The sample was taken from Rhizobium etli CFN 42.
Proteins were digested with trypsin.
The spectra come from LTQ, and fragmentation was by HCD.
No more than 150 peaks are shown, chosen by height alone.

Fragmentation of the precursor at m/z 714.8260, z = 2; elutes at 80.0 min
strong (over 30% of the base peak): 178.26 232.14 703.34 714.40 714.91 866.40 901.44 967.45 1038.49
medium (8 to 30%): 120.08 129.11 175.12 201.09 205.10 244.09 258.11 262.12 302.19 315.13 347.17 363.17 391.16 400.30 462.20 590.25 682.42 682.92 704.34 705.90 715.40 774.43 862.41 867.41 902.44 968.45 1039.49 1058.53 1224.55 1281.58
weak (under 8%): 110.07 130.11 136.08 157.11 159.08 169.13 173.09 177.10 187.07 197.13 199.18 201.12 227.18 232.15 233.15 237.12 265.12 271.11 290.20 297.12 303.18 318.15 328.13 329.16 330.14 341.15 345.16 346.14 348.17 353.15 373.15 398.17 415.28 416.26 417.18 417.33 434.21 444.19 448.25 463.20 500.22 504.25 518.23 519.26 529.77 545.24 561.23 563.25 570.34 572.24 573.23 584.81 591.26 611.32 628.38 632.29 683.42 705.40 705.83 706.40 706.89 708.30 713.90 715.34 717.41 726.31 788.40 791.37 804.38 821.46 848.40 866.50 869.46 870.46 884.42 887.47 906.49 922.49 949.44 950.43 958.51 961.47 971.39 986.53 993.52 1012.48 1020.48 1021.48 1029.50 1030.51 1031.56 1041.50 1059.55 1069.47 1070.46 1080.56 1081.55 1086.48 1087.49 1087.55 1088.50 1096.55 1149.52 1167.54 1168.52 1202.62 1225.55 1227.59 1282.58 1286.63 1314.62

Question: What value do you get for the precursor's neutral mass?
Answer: 1427.637 Da [(m/z − 1.00728) × 2].

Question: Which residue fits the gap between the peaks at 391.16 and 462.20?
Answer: Gap 71.04: alanine (A), residue mass 71.04.

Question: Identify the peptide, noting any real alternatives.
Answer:
1. FGGEATYIQDDGR, confident, 99%

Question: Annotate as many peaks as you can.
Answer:
* 120.08 = imm. F
* 136.08 = imm. Y
* 157.11 = y1-H2O
* 159.08 = GE-CO internal
* 173.09 = AT internal
* 175.12 = y1
* 177.10 = a2
* 187.07 = GE internal
* 201.09 = EA internal
* 205.10 = b2
* 232.14 = y2
* 233.15 = y2+i
* 237.12 = TY-CO internal
* 244.09 = QD internal
* 258.11 = GEA internal
* 262.12 = b3
* 265.12 = TY internal
* 315.13 = GGEA internal
* 329.16 = y3-H2O
* 330.14 = y3-NH3
* 347.17 = y3
* 348.17 = y3+i
* 363.17 = a4
* 373.15 = b4-H2O
* 391.16 = b4
* 434.21 = a5
* 444.19 = b5-H2O
* 462.20 = b5
* 463.20 = b5+i
* 545.24 = b6-H2O
* 563.25 = b6
* 572.24 = y5-H2O
* 573.23 = y5-NH3
* 590.25 = y5
* 591.26 = y5+i
* 632.29 = y12-H2O^2
* 703.34 = y6
* 704.34 = y6+i
* 705.83 = prec-H2O^2
* 708.30 = b7-H2O
* 726.31 = b7
* 848.40 = y7-H2O
* 866.40 = y7
* 867.41 = y7+i
* 949.44 = b9-H2O
* 950.43 = b9-NH3
* 967.45 = b9
* 968.45 = b9+i
* 1020.48 = y9-H2O
* 1021.48 = y9-H2O+i
* 1038.49 = y9
* 1039.49 = y9+i
* 1149.52 = y10-H2O
* 1167.54 = y10
* 1224.55 = y11
* 1225.55 = y11+i
* 1281.58 = y12
* 1282.58 = y12+i

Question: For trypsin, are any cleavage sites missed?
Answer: None.

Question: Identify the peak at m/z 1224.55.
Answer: The ion observed at m/z 1224.55 is y11. It represents the last 11 residues (GEATYIQDDGR), charge 1+.

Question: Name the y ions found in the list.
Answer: y1, y2, y3, y5, y6, y7, y9, y10, y11 and y12.